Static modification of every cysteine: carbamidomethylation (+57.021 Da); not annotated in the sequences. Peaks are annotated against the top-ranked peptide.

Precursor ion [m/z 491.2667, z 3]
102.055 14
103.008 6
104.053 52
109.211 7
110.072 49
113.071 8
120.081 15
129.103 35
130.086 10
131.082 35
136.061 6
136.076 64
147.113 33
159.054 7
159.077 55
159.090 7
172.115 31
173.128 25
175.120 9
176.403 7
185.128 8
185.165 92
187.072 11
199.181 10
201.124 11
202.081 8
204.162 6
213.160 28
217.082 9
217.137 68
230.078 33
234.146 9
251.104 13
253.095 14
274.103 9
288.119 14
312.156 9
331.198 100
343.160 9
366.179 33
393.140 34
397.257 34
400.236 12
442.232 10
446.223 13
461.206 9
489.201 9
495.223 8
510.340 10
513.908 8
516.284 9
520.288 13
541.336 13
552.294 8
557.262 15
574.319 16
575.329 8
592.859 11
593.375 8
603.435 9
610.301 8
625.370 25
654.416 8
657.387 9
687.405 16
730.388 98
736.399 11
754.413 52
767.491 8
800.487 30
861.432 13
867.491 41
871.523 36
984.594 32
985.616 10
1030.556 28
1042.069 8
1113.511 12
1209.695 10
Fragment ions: 147.11 y1+; 397.26 y3+; 510.34 y4+; 625.37 y5+; 754.41 y6+; 867.49 y7+; 1030.56 y8+; 213.16 b2+; 442.23 b4+; 129.10 y1-H2O+; 130.09 y1-NH3+; 736.40 y6-H2O+; 185.17 a2+; 343.16 internal-LND; 366.18 internal-DLH; 393.14 internal-NDY; 495.22 internal-EDLH; 102.06 immonium E; 110.07 immonium H; 136.08 immonium Y
Hits:
- VLNDYLEDLHLK 99%
Calculated mass: 1470.7718 Da
Mass error: +4.4 ppm
Share of listed intensity explained: 37%
Cleavages seen: 8 of 11
Precursor neutral mass: 1470.778 Da

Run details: Source species: Mus musculus. The sample: strain: MC38; tumor type: colorectal cancer; extract: membrane-enriched fraction. The digestion used trypsin. Fragment spectra were generated by HCD and measured on Q Exactive.